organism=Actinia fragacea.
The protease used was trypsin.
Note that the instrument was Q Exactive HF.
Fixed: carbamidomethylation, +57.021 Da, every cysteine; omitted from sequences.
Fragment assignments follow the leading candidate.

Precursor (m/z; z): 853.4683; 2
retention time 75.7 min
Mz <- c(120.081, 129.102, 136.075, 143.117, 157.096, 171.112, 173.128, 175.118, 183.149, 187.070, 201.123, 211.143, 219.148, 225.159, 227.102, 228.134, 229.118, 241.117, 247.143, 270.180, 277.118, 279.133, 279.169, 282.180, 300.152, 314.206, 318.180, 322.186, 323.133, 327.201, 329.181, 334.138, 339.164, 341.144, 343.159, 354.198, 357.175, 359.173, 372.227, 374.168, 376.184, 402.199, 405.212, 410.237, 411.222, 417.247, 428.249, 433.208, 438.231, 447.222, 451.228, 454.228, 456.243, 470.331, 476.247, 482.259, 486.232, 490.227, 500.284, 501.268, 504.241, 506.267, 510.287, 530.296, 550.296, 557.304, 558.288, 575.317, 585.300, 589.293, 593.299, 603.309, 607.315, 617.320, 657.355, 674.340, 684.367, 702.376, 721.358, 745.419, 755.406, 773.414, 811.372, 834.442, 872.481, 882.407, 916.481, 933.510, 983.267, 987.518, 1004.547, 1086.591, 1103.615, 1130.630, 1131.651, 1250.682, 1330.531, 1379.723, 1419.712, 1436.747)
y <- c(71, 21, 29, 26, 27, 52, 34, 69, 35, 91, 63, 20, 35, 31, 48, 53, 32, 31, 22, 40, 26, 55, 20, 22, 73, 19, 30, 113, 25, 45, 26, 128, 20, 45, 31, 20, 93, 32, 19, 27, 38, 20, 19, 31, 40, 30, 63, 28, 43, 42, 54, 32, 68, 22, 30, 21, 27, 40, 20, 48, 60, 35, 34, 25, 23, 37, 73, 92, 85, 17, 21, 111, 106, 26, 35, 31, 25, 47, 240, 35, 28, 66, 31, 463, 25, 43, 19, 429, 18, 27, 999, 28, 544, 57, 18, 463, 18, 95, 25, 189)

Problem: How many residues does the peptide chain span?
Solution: Length: 16 residues.

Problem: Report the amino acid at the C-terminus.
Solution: Arginine, symbol R.

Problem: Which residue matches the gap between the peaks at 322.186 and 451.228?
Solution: Peak-to-peak difference 129.042; matches glutamate (E), residue mass 129.043.

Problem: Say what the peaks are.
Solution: 175.118 -> y1, 322.186 -> y2, 451.228 -> y3, 550.296 -> y4, 607.315 -> y5, 721.358 -> y6, 834.442 -> y7, 933.510 -> y8, 1004.547 -> y9, 1103.615 -> y10, 1250.682 -> y11, 1379.723 -> y12, 1436.747 -> y13, 157.096 -> b2, 270.180 -> b3, 327.201 -> b4, 456.243 -> b5, 603.309 -> b6, 702.376 -> b7, 773.414 -> b8, 872.481 -> b9, 916.481 -> y8-NH3, 987.518 -> y9-NH3, 1086.591 -> y10-NH3, 1419.712 -> y13-NH3, 438.231 -> b5-H2O, 585.300 -> b6-H2O, 684.367 -> b7-H2O, 755.406 -> b8-H2O, 129.102 -> a2, 428.249 -> a5, 575.317 -> a6, 745.419 -> a8, 143.117 -> int(GL-CO), 171.112 -> int(GL), 187.070 -> int(GE), 201.123 -> int(VE-CO), 219.148 -> int(FV-CO), 228.134 -> int(LN), 229.118 -> int(VE), 247.143 -> int(FV), 277.118 -> int(EF), 300.152 -> int(LGE), 318.180 -> int(FVA), 334.138 -> int(GEF), 357.175 -> int(GLGE), 376.184 -> int(EFV), 417.247 -> int(FVAV), 433.208 -> int(GEFV), 447.222 -> int(LGEF), 120.081 -> immonium F

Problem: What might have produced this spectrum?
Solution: VGLGEFVAVLNGVEFR
Confidence in the match: 99%

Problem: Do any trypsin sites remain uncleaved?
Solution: None present.